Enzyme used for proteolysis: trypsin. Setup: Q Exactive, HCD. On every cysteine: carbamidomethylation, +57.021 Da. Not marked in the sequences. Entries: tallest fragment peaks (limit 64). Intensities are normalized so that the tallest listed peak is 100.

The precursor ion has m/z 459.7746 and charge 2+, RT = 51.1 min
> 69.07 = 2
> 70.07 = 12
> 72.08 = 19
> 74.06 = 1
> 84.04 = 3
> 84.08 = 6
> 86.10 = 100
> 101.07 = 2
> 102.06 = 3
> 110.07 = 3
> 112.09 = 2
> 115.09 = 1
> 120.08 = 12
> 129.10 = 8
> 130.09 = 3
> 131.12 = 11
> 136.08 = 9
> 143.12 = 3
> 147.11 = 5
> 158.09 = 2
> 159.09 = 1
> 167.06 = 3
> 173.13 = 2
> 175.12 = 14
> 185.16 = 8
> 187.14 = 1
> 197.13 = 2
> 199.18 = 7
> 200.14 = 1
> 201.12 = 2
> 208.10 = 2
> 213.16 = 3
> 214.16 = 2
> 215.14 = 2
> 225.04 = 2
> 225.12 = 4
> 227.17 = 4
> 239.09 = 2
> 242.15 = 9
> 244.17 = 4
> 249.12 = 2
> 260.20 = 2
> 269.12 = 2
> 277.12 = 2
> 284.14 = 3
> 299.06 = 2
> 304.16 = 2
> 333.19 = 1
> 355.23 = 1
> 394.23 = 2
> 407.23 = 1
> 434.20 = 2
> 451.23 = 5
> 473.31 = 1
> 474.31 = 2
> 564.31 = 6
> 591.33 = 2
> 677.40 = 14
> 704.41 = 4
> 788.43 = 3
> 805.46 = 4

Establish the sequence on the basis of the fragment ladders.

A neutral mass of 917.535 Da follows from the precursor at m/z 459.7746 with charge 2+.

y ladder from the C-terminus, baseline water + proton = 19.018:
y1 175.12: +156.10 = R
y2 304.16: +129.04 = E
y3 451.23: +147.07 = F
y4 564.31: +113.08 = L/I
y5 677.40: +113.09 = L/I
y6 805.46: +128.06 = Q
Last y ion to whole peptide (MH+): 113.08 = L/I

Starting from a proton (1.007), the b series reads from the N-terminus:
b2 242.15: +241.14 = a gap (could be L/I + Q, in either order)
b3 355.23: +113.08 = L/I

The peptide that matches is IQLIFER, with a calculated mass of 917.533 Da. The ladders do not distinguish L from I.

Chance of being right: 0.99
Fragment annotation: imm. L/I at 86.10 | y1 at 175.12 | y5 at 677.40 | imm. F at 120.08 | b2 at 242.15 | int LI-CO at 199.18 | y4 at 564.31 | y3 at 451.23 | b2-NH3 at 225.12 | int LI at 227.17 | y6 at 805.46 | imm. E-H2O at 84.04 | imm. E at 102.06 | y6-NH3 at 788.43 | y6-H2O++ at 394.23 | y3-NH3 at 434.20 | imm. Q at 101.07 | int FE at 277.12 | a2 at 214.16 | imm. R-NH3 at 112.09 | int FE-CO at 249.12 | y2 at 304.16 | y1-NH3 at 158.09 | b3 at 355.23